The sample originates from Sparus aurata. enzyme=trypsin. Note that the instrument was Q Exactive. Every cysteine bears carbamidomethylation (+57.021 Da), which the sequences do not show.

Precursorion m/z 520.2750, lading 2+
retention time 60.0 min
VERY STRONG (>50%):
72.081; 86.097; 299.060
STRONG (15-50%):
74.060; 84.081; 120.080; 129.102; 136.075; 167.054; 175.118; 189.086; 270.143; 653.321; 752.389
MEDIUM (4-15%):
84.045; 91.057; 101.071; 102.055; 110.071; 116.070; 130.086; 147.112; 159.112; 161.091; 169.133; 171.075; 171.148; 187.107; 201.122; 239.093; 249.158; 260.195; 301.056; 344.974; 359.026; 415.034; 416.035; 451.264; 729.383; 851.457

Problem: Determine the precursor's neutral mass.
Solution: 1038.535 Da, where the mass equals 2 times (m/z − 1.00728).

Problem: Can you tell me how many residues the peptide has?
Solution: Residues: 9.

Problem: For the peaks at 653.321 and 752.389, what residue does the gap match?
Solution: Delta = 99.068; match: valine (V) (residue mass 99.068).

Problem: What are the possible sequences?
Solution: TSVVSDYIR (confidence 99%)

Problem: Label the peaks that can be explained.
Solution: 72.081 -> imm(V), 74.060 -> a1+, 86.097 -> imm(L/I), 136.075 -> imm(Y), 159.112 -> internal SV-CO, 161.091 -> a2+, 171.075 -> b2-H2O+, 175.118 -> y1+, 187.107 -> internal SV, 189.086 -> b2+, 270.143 -> b3-H2O+, 451.264 -> y3+, 653.321 -> y5+, 752.389 -> y6+, 851.457 -> y7+

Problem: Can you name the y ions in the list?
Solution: y1, y3, y5, y6 and y7.

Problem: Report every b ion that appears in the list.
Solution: b2.